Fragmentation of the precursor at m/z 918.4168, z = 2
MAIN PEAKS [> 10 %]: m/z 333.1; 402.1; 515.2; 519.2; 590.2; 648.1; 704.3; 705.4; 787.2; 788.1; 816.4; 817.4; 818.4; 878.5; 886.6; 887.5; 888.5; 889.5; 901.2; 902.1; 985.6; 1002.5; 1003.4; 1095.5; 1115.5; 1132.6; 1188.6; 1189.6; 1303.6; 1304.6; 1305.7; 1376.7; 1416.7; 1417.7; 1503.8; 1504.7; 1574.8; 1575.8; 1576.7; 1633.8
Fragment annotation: 333.1 = b3 or y3; 402.1 = b4-H2O; 515.2 = b5-H2O; 519.2 = y5; 590.2 = y6; 648.1 = b6; 704.3 = y7; 705.4 = y7+i; 816.4 = b7-H2O; 817.4 = y8; 818.4 = y8+i; 888.5 = y9; 889.5 = y9+i; 1002.5 = y10; 1003.4 = y10+i; 1115.5 = b10-NH3; 1132.6 = b10; 1188.6 = y11; 1189.6 = y11+i; 1303.6 = y12; 1304.6 = y12+i; 1416.7 = y13; 1417.7 = y13+i; 1503.8 = y14; 1504.7 = y14+i; 1574.8 = y15; 1575.8 = y15+i
Best hit: NM(+15.99)ASIDWNALNADAEGK
Probability: 0.99
Modifications: oxidation on M2; Calculated monoisotopic mass: 1834.8156 Da; Precursor mass error: +1.9 ppm; Intensity explained: 72%; Bond coverage: 11 of 16; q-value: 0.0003; Measured neutral mass: 1834.819 Da

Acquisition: The analysed material came from Clostridioides difficile 050-P50-2011. Cells lysed by sonication in urea/thiourea/CHAPS buffer, acetone precipitation, SDS-PAGE with lanes cut into 10 slices, in-gel trypsin digestion; nanoLC (self-packed C18, 80 min acetic acid/acetonitrile gradient) on an Orbitrap Elite. Sample details: material: cells (cytoplasmic proteome); genotype: wild type; treatment: low iron; dose: 0.2 µM iron; time: exponential growth phase; medium: Clostridium difficile minimal medium (CDMM). Peptides were generated by digestion with trypsin. Spectra were recorded on LTQ Orbitrap Elite using CID fragmentation. Fragment masses are of low resolution, good to about 0.5 m/z.